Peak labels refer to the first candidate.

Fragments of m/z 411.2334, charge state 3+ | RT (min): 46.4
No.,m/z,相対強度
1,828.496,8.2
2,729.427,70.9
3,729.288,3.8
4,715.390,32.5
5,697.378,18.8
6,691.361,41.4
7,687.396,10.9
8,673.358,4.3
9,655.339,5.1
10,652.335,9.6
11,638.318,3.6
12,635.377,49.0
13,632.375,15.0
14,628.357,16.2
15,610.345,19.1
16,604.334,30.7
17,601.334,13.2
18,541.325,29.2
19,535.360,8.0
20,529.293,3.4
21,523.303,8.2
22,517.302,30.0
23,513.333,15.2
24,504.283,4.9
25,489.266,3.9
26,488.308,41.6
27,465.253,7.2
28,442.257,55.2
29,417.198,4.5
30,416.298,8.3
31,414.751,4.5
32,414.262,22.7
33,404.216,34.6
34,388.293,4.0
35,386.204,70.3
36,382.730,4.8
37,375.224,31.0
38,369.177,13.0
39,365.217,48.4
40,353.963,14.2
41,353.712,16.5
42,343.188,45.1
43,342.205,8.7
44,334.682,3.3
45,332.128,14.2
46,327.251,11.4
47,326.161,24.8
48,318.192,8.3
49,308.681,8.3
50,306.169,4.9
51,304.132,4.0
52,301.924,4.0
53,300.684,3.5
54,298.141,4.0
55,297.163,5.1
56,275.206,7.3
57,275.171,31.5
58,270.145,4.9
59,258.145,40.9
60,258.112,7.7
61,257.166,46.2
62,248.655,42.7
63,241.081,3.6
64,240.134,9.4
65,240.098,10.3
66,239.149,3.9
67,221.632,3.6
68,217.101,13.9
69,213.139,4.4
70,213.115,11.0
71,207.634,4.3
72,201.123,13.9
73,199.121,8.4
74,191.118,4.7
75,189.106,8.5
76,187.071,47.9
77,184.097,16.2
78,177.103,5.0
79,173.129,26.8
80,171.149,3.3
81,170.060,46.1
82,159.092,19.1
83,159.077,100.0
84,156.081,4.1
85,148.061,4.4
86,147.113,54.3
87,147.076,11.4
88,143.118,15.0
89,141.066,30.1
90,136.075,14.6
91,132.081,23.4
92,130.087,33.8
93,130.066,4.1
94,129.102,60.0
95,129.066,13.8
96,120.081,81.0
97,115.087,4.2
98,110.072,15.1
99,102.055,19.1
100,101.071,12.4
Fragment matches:
| m/z | ion |
|---|---|
| 147.113 | y1+ +K |
| 275.171 | y2+ +Q |
| 404.216 | y3+ +E |
| 517.302 | y4+ +I |
| 604.334 | y5+ +S |
| 691.361 | y6+ +S |
| 523.303 | y9++ +RVV |
| 343.188 | b2+ +WR |
| 442.257 | b3+ +V |
| 221.632 | b3++ |
| 541.325 | b4+ +V |
| 628.357 | b5+ +S |
| 715.390 | b6+ +S |
| 129.102 | y1-H2O+ |
| 130.087 | y1-NH3+ |
| 258.145 | y2-NH3+ |
| 386.204 | y3-H2O+ |
| 673.358 | y6-H2O+ |
| 326.161 | b2-NH3+ |
| 610.345 | b5-H2O+ |
| 306.169 | b5-NH3++ |
| 697.378 | b6-H2O+ |
| 414.262 | a3+ |
| 513.333 | a4+ |
| 687.396 | a6+ |
| 417.198 | internal SSIE |
| 101.071 | Q immonium |
| 102.055 | E immonium |
| 159.092 | W immonium |
Match: WRVVSSIEQK [confident, 99%]
Modifications: none | Formula: C55H90N16O16 | Cleavages seen: 9 of 9 | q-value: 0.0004 | Observed mass: 1230.678 Da | Cleavage: one end was not made by the enzyme

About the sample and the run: The sample was taken from Mus musculus. The enzyme used for digestion was trypsin. Note that the data were acquired on Q Exactive HF with HCD fragmentation.